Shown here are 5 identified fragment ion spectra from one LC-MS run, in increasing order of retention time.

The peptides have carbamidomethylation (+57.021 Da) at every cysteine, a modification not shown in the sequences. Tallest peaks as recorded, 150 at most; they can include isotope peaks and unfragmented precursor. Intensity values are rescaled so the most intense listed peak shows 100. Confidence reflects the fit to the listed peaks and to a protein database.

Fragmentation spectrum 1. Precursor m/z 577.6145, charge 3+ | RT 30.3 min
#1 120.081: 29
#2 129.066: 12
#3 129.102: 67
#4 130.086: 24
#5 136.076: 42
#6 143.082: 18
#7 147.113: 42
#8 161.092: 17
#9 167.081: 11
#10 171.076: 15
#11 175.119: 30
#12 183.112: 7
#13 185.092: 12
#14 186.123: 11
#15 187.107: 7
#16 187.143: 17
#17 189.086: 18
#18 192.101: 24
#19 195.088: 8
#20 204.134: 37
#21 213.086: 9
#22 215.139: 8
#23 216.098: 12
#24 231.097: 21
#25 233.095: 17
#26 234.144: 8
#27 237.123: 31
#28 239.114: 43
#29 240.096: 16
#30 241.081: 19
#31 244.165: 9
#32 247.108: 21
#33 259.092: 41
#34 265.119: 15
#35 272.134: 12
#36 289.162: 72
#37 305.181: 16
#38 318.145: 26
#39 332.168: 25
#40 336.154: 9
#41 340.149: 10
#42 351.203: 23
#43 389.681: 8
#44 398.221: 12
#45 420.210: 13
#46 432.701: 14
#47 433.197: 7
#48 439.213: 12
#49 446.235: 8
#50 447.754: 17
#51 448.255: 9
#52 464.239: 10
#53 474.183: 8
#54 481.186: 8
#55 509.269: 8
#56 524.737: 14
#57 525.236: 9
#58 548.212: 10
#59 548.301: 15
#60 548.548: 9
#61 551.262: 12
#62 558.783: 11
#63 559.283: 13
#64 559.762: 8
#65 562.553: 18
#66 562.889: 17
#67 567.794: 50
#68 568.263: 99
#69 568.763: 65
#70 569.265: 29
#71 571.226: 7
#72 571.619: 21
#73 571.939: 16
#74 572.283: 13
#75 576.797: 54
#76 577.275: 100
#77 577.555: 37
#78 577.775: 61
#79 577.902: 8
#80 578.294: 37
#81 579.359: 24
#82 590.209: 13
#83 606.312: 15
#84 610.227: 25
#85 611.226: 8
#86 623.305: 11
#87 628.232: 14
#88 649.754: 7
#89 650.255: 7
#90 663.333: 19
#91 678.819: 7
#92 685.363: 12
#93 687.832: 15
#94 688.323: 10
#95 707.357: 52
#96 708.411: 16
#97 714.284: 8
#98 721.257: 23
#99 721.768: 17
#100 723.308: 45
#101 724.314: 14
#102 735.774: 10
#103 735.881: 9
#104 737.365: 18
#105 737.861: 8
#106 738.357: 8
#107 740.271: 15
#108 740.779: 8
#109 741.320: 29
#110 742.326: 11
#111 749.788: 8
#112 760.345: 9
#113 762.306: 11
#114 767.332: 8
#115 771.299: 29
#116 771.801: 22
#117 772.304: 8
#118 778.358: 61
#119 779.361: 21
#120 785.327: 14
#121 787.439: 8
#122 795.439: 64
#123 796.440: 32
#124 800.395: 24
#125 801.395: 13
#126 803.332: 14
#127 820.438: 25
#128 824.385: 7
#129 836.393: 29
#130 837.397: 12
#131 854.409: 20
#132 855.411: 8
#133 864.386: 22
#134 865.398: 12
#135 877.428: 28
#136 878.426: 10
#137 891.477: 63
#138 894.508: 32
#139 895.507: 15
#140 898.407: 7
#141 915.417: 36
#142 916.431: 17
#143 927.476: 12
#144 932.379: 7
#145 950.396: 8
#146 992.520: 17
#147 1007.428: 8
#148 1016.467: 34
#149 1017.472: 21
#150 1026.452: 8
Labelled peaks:
mz,ion
147.113,y1
234.144,y2
305.181,y3
420.210,y4
548.301,y5
663.333,y6
332.168,y6++
778.358,y7
389.681,y7++
877.428,y8
439.213,y8++
685.363,y12++
735.881,y13++
628.232,b5
741.320,b6
854.409,b7
129.102,y1-H2O
130.086,y1-NH3
760.345,y7-H2O
481.186,b4-H2O
610.227,b5-H2O
723.308,b6-H2O
836.393,b7-H2O
233.095,a2
571.619,prec-H2O+++
571.939,prec-NH3+++
474.183,int. DDKD
611.226,b5-H2O 13C
724.314,b6-H2O 13C
742.326,b6 13C
779.361,y7 13C
837.397,b7-H2O 13C
855.411,b7 13C
878.426,y8 13C
Interpretation: EMTHELLVDDKDASK
Assignment confidence: 0.99
Molecular formula: C72H119N19O28S
Theoretical neutral mass: 1729.8193 Da
Matched intensity: 22%
Another precursor seems to contribute: YTALTSGDTVK [z=2] - b2 265.119, b3 336.154, y6 606.312, y7 707.357, y8 820.438, y9 891.477, y10 992.520

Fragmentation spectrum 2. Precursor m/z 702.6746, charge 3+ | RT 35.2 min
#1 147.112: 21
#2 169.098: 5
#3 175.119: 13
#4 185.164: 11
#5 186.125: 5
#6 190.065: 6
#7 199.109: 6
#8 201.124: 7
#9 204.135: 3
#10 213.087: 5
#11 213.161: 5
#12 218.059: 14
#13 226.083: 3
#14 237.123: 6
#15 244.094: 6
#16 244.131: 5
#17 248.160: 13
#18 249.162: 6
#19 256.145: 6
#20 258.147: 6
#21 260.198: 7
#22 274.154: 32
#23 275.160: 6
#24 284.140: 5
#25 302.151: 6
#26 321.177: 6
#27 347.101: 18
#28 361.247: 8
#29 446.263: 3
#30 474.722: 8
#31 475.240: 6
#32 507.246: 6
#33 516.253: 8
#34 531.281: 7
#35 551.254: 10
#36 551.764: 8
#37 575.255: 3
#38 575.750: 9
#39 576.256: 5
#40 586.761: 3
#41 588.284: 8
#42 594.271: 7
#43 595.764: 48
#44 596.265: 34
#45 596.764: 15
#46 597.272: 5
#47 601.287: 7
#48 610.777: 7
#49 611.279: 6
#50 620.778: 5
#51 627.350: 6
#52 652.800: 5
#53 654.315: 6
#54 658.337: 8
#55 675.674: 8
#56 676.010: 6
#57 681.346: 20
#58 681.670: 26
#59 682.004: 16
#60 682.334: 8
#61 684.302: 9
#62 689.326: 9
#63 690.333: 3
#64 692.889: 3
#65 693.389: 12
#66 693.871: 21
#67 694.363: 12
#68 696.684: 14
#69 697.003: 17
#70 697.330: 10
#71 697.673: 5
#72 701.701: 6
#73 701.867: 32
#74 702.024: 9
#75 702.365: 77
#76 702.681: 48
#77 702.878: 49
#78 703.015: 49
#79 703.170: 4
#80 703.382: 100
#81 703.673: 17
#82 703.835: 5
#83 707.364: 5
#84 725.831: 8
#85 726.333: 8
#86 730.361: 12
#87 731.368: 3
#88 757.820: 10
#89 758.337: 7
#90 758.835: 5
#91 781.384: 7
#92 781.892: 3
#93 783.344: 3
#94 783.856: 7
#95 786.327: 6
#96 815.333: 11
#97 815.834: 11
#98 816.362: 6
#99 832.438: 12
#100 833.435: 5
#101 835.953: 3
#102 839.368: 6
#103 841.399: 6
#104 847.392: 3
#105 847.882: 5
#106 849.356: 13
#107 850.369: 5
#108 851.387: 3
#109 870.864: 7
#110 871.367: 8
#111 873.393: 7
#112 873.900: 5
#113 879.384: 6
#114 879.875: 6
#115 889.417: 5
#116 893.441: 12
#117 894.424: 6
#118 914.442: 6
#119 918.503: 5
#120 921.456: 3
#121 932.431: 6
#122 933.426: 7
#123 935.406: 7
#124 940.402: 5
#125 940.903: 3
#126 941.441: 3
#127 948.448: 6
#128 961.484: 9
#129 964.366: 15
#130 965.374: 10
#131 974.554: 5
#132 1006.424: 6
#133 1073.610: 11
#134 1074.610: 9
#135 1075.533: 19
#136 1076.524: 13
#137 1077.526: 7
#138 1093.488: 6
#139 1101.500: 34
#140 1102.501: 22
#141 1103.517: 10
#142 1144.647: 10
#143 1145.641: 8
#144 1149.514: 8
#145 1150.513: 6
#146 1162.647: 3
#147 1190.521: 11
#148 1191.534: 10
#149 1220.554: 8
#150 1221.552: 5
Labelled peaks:
mz,ion
147.112,y1
248.160,y2
361.247,y3
832.438,y7
961.484,y8
1075.533,y9
932.431,b8
516.253,b9++
873.393,b15++
786.327,b7-H2O
507.246,b9-H2O++
681.346,prec-CH4SO+++
696.684,prec-H2O+++
697.003,prec-NH3+++
702.681,prec+++
703.015,prec+++ 13C
833.435,y7 13C
873.900,b15++ 13C
Interpretation: EANM[Oxidation]RADKVNEEVQDLTK
Assignment confidence: 0.90
Molecular formula: C85H144N26O34S
Theoretical neutral mass: 2105.0059 Da
Matched intensity: 17%

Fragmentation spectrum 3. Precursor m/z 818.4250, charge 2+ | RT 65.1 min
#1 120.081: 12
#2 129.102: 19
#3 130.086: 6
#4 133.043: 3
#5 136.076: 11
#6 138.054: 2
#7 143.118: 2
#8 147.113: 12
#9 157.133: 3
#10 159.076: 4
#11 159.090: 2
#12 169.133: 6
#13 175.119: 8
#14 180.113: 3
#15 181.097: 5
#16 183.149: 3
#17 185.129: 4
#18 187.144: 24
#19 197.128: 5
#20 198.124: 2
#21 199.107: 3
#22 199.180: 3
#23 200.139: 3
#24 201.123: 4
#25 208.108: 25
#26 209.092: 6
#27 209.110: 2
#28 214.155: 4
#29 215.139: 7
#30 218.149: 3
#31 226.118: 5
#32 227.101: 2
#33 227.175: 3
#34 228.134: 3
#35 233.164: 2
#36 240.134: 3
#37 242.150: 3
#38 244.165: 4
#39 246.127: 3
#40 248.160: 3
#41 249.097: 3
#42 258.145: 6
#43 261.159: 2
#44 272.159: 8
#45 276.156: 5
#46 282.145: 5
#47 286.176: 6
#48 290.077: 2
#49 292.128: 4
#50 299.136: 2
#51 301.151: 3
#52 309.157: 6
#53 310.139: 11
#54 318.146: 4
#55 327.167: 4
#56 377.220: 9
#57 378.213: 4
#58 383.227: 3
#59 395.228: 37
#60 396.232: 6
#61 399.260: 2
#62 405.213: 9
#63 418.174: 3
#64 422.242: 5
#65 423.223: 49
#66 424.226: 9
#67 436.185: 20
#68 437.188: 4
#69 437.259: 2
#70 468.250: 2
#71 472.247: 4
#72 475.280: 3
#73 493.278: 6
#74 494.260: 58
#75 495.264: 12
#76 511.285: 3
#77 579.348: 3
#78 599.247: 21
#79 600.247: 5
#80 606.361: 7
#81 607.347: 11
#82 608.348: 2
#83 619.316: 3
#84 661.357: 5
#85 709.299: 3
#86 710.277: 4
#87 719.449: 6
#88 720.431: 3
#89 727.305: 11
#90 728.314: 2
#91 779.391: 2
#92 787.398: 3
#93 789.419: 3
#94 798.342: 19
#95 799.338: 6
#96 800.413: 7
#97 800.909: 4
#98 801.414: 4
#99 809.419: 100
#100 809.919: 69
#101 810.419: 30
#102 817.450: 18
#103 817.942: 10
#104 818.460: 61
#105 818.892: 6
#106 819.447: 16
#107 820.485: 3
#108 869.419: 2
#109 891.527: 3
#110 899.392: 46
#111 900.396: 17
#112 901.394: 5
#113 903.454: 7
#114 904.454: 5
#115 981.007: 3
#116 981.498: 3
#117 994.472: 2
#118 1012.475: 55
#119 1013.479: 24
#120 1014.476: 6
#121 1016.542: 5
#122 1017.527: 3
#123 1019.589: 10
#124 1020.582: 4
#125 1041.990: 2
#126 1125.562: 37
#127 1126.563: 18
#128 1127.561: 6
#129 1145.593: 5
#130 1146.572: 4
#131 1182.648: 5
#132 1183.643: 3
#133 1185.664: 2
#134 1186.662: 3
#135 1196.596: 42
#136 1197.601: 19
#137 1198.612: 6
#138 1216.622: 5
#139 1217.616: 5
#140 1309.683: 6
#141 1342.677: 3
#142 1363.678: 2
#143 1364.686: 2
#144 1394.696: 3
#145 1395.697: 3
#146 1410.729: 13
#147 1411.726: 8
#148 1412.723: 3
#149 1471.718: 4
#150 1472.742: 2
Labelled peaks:
mz,ion
147.113,y1
276.156,y2
436.185,y3
599.247,y4
727.305,y5
798.342,y6
899.392,y7
1012.475,y8
1125.562,y9
1196.596,y10
1309.683,y11
1410.729,y12
226.118,b2
327.167,b3
511.285,b5
129.102,y1-H2O
130.086,y1-NH3
258.145,y2-H2O
418.174,y3-H2O
709.299,y5-H2O
710.277,y5-NH3
994.472,y8-H2O
208.108,b2-H2O
209.092,b2-NH3
309.157,b3-H2O
310.139,b3-NH3
422.242,b4-H2O
423.223,b4-NH3
493.278,b5-H2O
494.260,b5-NH3
606.361,b6-H2O
607.347,b6-NH3
719.449,b7-H2O
720.431,b7-NH3
820.485,b8-H2O
891.527,b9-H2O
1019.589,b10-H2O
1182.648,b11-H2O
1342.677,b12-H2O
1471.718,b13-H2O
198.124,a2
809.419,prec-H2O++
157.133,int. IA-CO
181.097,int. PT-H2O
185.129,int. IA
187.144,int. TI-CO
197.128,int. TI-H2O
199.107,int. PT
199.180,int. II-CO
215.139,int. TI
227.175,int. II
286.176,int. TIA
292.128,int. QY
301.151,int. TAQ
383.227,int. PTIA
399.260,int. TIAI
133.043,immonium C(cam)
136.076,immonium Y
209.110,b2-H2O 13C
424.226,b4-NH3 13C
437.188,y3 13C
495.264,b5-NH3 13C
600.247,y4 13C
608.348,b6-NH3 13C
728.314,y5 13C
809.919,prec-H2O++ 13C
810.419,prec-H2O++ 13C2
900.396,y7 13C
901.394,y7 13C2
1013.479,y8 13C
1014.476,y8 13C2
1126.563,y9 13C
1127.561,y9 13C2
1183.643,b11-H2O 13C
1197.601,y10 13C
1198.612,y10 13C2
1411.726,y12 13C
1412.723,y12 13C2
Interpretation: QPTIAIITAQYCEK
Assignment confidence: 0.99
Molecular formula: C72H118N18O23S
Theoretical neutral mass: 1634.8338 Da
Matched intensity: 72%
Another precursor seems to contribute: SALFAEINQGENITK [z=2] - b2 159.076, y2 248.160, b3 272.159, y8 903.454, y9 1016.542, y11 1216.622, y12 1363.678

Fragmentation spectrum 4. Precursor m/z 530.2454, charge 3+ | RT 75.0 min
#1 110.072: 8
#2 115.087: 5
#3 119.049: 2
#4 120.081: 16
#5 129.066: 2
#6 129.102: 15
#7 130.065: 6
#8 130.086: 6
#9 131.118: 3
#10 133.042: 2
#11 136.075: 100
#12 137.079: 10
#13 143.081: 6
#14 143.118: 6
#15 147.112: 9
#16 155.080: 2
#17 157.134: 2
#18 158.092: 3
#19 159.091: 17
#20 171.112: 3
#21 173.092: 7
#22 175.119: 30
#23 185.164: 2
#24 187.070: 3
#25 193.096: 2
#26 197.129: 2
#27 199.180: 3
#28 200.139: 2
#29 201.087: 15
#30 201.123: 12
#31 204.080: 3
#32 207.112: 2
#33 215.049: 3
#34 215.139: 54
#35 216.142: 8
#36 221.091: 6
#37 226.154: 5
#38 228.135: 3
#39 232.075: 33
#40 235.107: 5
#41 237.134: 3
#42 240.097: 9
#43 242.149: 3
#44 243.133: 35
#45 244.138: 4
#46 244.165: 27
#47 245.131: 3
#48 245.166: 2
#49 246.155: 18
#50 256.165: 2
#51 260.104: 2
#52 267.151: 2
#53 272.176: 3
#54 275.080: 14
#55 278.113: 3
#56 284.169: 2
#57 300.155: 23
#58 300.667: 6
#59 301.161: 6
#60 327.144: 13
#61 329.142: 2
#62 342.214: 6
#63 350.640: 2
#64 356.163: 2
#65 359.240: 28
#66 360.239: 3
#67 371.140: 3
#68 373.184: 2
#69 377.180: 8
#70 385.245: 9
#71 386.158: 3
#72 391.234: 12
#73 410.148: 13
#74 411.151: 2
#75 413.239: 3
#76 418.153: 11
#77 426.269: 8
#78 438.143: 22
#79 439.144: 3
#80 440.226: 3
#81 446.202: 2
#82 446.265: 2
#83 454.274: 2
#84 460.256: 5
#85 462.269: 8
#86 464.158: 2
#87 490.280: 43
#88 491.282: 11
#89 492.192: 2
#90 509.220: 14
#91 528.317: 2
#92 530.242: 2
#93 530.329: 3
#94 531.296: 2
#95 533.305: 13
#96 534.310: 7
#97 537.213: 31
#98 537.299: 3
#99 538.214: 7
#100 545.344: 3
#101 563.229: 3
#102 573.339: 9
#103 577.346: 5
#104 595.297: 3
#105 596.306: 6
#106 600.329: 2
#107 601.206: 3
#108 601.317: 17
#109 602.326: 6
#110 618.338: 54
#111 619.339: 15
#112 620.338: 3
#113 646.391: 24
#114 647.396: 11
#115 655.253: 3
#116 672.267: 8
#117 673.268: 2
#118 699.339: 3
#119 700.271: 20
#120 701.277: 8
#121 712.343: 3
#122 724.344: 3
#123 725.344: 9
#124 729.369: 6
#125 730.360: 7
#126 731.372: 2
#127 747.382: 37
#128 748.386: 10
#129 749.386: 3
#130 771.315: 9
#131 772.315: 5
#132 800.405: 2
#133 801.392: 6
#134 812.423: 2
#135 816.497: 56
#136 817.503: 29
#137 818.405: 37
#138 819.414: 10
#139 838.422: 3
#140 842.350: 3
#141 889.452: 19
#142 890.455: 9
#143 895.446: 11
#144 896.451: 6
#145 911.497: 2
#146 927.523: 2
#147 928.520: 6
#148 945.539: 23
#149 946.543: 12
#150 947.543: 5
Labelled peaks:
mz,ion
175.119,y1
246.155,y2
359.240,y3
490.280,y4
618.338,y5
747.382,y6
889.452,y8
275.080,b3
438.143,b4
537.213,b5
700.271,b6
771.315,b7
842.350,b8
158.092,y1-NH3
342.214,y3-NH3
237.134,y4-NH3++
601.317,y5-NH3
729.369,y6-H2O
730.360,y6-NH3
800.405,y7-H2O
801.392,y7-NH3
133.042,a1
410.148,a4
509.220,a5
530.242,prec+++
115.087,int. AA-CO
143.081,int. AA
173.092,int. AE-CO
193.096,int. GY-CO
201.087,int. AE
207.112,int. YA-CO
221.091,int. GY
235.107,int. YA
245.131,int. ML
260.104,int. QM
278.113,int. GGY
377.180,int. GGYV
136.075,immonium Y
137.079,immonium Y 13C
360.239,y3 13C
411.151,a4 13C
439.144,b4 13C
491.282,y4 13C
538.214,b5 13C
602.326,y5-NH3 13C
619.339,y5 13C
620.338,y5 13C2
701.277,b6 13C
748.386,y6 13C
749.386,y6 13C2
772.315,b7 13C
890.455,y8 13C
Interpretation: CGGYVYAAEQMLAR
Assignment confidence: 0.99
Molecular formula: C68H105N19O21S2
Theoretical neutral mass: 1587.7174 Da
Matched intensity: 46%
Another precursor seems to contribute: IEGLLAAFPK [z=2] - y1 147.112, b2 243.133, y2 244.165, b3 300.155, y3 391.234, b4 413.239, y4 462.269, y5 533.305, y6 646.391, y8 816.497, y9 945.539

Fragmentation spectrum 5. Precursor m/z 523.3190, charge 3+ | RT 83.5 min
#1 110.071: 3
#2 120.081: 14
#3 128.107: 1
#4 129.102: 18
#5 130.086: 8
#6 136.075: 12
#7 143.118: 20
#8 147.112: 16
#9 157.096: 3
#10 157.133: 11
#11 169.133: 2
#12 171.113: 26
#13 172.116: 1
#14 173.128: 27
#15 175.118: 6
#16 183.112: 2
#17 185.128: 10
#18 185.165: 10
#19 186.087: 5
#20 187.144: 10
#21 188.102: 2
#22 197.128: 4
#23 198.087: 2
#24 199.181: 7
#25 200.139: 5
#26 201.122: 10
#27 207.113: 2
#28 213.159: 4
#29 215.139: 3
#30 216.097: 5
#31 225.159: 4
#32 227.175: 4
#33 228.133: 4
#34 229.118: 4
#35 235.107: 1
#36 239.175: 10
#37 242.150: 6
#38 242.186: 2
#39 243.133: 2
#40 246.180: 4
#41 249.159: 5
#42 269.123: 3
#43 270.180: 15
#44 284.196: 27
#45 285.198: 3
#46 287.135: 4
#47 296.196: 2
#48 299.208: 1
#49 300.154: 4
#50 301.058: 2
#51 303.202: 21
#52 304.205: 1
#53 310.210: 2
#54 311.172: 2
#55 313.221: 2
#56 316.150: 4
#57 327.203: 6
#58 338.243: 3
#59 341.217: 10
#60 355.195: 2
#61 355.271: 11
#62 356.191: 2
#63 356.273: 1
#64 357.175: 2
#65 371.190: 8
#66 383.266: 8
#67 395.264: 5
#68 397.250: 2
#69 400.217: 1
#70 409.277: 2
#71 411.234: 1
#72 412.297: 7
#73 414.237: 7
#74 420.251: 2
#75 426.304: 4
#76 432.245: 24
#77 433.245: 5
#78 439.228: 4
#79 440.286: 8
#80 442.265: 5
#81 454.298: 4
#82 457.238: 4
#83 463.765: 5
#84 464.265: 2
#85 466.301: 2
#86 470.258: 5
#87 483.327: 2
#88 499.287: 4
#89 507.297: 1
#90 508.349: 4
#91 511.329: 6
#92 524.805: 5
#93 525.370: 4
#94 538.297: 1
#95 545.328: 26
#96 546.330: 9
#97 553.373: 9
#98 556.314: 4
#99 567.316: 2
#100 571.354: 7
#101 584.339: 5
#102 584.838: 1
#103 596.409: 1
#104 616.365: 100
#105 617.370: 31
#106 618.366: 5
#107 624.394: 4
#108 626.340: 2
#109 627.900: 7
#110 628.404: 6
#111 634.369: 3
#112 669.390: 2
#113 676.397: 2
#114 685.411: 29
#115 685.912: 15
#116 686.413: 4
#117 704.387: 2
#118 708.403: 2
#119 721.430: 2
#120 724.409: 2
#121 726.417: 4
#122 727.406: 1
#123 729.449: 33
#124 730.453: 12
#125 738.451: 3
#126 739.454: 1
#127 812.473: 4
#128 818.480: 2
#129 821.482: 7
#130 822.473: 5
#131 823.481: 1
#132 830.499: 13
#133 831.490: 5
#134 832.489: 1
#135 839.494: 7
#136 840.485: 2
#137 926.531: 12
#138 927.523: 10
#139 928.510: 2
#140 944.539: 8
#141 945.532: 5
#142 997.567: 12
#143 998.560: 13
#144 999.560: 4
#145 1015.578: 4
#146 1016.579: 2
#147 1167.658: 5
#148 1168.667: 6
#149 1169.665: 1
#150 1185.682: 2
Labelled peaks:
mz,ion
147.112,y1
246.180,y2
303.202,y3
432.245,y4
545.328,y5
616.365,y6
729.449,y7
830.499,y8
944.539,y9
1015.578,y10
1185.682,y12
171.113,b2
284.196,b3
383.266,b4
440.286,b5
553.373,b6
738.451,b8
839.494,b9
129.102,y1-H2O
130.086,y1-NH3
414.237,y4-H2O
926.531,y9-H2O
463.765,y9-H2O++
997.567,y10-H2O
499.287,y10-H2O++
584.339,y12-H2O++
634.369,y13-NH3++
721.430,b8-NH3
821.482,b9-H2O
822.473,b9-NH3
143.118,a2
355.271,a4
157.096,int. VG
157.133,int. LA-CO
185.128,int. LA
185.165,int. LV-CO
186.087,int. AN
187.144,int. TL-CO
188.102,int. NT-CO
197.128,int. TL-H2O
198.087,int. NT-H2O
213.159,int. LV
215.139,int. TL
216.097,int. NT
242.150,int. GLA
243.133,int. IE
269.123,int. ANT-H2O
270.180,int. GLV
287.135,int. ANT
300.154,int. IEG
327.203,int. GLVG
341.217,int. VGLA
356.191,int. GLAN
371.190,int. AIEG
400.217,int. LANT
172.116,b2 13C
285.198,b3 13C
304.205,y3 13C
356.273,a4 13C
433.245,y4 13C
464.265,y9-H2O++ 13C
546.330,y5 13C
584.838,y12-H2O++ 13C
617.370,y6 13C
730.453,y7 13C
739.454,b8 13C
823.481,b9-NH3 13C
1016.579,y10 13C
Interpretation: LGLVGLANTLAIEGVK
Assignment confidence: 0.99
Molecular formula: C71H126N18O21
Theoretical neutral mass: 1566.9345 Da
Matched intensity: 64%

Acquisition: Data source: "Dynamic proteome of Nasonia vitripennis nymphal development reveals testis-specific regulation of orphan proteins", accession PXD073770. Species: Nasonia vitripennis. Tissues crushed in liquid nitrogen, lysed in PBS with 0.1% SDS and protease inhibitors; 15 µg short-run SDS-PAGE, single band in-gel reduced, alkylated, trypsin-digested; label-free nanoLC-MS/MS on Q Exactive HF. Protein cleavage by trypsin. The spectra were recorded on Q Exactive HF.